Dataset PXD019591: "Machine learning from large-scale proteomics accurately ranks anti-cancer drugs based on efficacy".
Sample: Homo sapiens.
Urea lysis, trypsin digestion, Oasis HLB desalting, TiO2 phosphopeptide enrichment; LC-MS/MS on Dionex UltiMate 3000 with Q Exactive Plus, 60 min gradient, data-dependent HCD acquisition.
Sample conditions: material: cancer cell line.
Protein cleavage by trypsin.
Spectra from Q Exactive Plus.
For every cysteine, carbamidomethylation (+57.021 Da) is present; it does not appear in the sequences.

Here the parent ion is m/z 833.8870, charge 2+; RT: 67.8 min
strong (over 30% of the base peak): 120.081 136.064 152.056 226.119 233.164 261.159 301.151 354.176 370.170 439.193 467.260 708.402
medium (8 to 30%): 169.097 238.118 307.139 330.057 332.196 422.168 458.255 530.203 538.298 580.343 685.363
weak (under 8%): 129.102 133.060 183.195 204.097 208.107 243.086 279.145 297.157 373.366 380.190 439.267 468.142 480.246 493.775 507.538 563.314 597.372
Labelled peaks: imm F at 120.081, y1 at 133.060, y2 at 204.097, a2 at 233.164, b2 at 261.159, int APQ at 297.157, y3 at 301.151, b3 at 332.196, int PQQ at 354.176, y4-H3PO4 at 370.170, int PQQI at 467.260, y4 at 468.142, y5-H3PO4 at 530.203, int PQQIL at 580.343, b6 at 685.363, int PQQILQ at 708.402
Peptide matches:
#1 LFAPQQILQCS(+79.97)PAN | 0.99
Mods: phosphorylation on S11
Chemical formula: C70H112N19O24PS
Mass error: +0.5 ppm
Source protein: Thymidine kinase, cytosolic (TK1, P04183)
Measured neutral mass: 1665.759 Da